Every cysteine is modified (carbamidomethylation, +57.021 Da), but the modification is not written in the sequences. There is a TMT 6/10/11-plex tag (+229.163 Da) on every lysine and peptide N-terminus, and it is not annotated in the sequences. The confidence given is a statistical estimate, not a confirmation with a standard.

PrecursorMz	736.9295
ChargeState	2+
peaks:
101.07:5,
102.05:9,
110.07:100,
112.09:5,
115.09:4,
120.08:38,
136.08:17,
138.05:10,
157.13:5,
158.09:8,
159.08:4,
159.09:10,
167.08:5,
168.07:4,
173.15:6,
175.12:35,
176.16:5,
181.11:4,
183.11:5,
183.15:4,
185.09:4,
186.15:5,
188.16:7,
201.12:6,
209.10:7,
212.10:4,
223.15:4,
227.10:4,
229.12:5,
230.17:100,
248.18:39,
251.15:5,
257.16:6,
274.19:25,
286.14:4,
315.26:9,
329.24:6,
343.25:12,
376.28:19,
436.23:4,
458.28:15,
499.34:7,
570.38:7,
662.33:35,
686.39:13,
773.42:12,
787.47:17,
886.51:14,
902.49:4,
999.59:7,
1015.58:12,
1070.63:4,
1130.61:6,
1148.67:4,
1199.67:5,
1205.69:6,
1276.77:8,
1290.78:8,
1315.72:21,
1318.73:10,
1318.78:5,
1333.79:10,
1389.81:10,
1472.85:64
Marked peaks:
- 175.12: y1 +R
- 274.19: y2 +V
- 787.47: y7
- 902.49: y8 +D
- 1015.58: y9 +L
- 1130.61: y10 +D
- 343.25: b1 +L
- 458.28: b2 +D
- 686.39: b4 +LD
- 773.42: b5 +S
- 886.51: b6 +I
- 999.59: b7 +I
- 1070.63: b8 +A
- 1199.67: b9 +E
- 158.09: y1-NH3
- 257.16: y2-NH3
- 315.26: a1
- 1472.85: precursor
- 102.05: imm E
- 112.09: imm R-NH3
- 230.17: whole tag
Top candidate: LDLDSIIAEVR
Confidence: 99%
Mods: only the fixed ones
Calculated monoisotopic mass: 1471.8449 Da
Precursor mass error: -0.3 ppm
Matched intensity: 44%
Neutral mass: 1471.844 Da
Specificity: one end was not made by the enzyme

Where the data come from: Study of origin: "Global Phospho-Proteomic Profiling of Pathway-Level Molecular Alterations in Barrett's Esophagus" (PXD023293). This sample is of Homo sapiens origin. Enzyme: trypsin. Spectra were acquired on Q Exactive HF-X. Processing: isotope clusters collapsed and converted to charge 1; other peaks left as measured.